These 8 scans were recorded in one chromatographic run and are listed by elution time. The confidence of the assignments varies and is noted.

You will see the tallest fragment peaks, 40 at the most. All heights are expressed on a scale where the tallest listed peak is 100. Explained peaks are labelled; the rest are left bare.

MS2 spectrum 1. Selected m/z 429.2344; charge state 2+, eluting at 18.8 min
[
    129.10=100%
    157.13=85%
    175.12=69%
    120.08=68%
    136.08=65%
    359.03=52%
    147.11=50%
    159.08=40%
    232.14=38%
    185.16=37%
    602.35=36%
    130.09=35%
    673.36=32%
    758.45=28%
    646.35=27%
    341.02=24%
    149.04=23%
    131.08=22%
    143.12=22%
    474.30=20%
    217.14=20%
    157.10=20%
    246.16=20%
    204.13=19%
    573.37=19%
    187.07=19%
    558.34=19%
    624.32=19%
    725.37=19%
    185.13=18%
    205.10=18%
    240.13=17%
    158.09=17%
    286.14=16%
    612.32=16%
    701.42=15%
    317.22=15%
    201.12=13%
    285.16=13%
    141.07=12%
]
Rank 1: none found
Neutral mass: 856.454 Da

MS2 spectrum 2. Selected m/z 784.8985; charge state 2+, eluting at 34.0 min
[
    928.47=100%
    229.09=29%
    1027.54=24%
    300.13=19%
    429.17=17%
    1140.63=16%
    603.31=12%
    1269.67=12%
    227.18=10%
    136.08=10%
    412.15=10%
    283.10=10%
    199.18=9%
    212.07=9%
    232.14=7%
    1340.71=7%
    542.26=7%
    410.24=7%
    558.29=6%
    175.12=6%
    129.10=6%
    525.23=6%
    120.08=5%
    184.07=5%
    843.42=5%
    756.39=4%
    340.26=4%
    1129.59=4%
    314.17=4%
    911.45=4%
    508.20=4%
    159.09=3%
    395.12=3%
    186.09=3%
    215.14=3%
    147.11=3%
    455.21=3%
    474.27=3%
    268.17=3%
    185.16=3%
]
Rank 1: unassigned
Neutral mass: 1567.782 Da

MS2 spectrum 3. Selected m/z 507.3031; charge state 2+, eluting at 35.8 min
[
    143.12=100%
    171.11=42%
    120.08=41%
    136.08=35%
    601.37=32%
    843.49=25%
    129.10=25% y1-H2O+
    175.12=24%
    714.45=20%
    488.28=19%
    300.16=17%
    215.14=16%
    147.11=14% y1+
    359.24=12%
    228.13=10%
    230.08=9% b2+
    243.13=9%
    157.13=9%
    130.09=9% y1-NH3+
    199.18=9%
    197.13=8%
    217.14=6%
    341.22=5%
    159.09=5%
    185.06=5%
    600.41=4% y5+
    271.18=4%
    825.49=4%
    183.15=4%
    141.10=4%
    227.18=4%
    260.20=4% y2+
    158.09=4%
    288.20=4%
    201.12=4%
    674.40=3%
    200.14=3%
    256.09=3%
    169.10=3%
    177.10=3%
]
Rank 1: DNALNLLIK
Probability correct: 65%
Other contenders: IEVALNNIK (10%)
Neutral mass: 1012.592 Da

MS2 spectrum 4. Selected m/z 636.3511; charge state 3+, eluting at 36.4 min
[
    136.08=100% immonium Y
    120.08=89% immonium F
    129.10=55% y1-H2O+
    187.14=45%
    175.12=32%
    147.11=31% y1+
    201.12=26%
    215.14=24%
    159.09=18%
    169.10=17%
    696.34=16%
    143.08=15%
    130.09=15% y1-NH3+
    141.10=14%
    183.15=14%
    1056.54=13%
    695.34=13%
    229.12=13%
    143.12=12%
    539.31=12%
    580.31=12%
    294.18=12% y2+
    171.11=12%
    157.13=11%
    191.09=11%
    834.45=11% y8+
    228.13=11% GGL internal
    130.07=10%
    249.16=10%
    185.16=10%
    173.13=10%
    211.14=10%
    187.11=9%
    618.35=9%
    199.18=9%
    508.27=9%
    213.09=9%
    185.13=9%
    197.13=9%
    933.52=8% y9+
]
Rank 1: EKYGGLNVLVNNAGIAFK
Probability correct: 60%
Neutral mass: 1906.031 Da

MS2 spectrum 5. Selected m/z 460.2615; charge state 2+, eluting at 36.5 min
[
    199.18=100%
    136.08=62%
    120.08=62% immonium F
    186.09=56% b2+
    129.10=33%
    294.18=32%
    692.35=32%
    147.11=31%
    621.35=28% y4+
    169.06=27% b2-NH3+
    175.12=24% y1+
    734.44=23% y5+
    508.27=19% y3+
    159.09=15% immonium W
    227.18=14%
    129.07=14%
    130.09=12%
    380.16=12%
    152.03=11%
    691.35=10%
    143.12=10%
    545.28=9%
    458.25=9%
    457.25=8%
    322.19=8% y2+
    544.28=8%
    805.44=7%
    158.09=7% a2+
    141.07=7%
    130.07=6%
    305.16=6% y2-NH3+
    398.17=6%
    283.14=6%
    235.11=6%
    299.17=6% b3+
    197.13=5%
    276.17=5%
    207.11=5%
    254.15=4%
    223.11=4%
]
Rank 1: GQILWFR
Probability correct: 85%
Mods: none
Error: +1.0 ppm
Neutral mass: 918.508 Da

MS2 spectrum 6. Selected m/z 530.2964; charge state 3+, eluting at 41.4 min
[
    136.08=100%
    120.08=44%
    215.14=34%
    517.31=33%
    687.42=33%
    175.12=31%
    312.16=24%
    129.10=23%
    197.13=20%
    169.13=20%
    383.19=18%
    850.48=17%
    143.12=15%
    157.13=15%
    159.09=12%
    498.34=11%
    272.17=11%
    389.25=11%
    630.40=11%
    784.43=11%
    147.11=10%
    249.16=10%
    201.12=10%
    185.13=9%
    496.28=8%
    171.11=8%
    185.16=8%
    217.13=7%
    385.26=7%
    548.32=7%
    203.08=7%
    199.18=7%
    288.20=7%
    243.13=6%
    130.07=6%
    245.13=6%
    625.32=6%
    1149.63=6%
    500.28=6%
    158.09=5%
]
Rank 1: no peptide assigned
Neutral mass: 1587.867 Da

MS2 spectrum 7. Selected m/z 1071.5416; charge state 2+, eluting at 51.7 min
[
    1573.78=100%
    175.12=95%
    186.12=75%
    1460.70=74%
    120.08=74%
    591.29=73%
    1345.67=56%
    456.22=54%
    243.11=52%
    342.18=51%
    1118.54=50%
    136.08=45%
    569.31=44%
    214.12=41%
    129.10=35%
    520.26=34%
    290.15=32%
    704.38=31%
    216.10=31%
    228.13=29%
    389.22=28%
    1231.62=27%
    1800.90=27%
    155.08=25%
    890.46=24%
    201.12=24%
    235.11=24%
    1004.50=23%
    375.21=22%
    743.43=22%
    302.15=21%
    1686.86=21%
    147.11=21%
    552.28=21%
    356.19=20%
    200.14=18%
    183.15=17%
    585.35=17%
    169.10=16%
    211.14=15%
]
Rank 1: none found
Neutral mass: 2141.069 Da

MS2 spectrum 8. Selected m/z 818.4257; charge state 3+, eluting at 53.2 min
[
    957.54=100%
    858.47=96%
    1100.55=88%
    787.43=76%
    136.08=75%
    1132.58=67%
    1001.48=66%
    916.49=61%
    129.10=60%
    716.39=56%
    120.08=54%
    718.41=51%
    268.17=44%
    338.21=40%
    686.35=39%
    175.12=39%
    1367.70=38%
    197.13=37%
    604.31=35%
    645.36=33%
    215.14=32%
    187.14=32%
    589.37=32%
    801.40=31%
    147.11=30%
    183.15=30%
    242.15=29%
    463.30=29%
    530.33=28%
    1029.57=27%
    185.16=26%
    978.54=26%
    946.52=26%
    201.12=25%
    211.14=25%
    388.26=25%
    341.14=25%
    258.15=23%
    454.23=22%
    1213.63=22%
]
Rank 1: unassigned
Neutral mass: 2452.255 Da

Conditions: The sample comes from Gallus gallus. Culture cell pellets washed in PBS, lysed in SDS buffer, SDS-PAGE with in-gel trypsin digestion, C18 stage-tip cleanup; label-free LC-MS/MS on Orbitrap; protein-SIP analysis with Sipros4. The sample: material: enrichment culture cell pellet from caecal digesta; treatment: 13C-labelled myo-inositol, 1 mM; dose: 1 mM; time: 8 hour incubation; medium: anaerobic minimal medium, 39 °C. The proteins were cleaved with trypsin. Fragmentation by HCD; spectra measured on Q Exactive HF.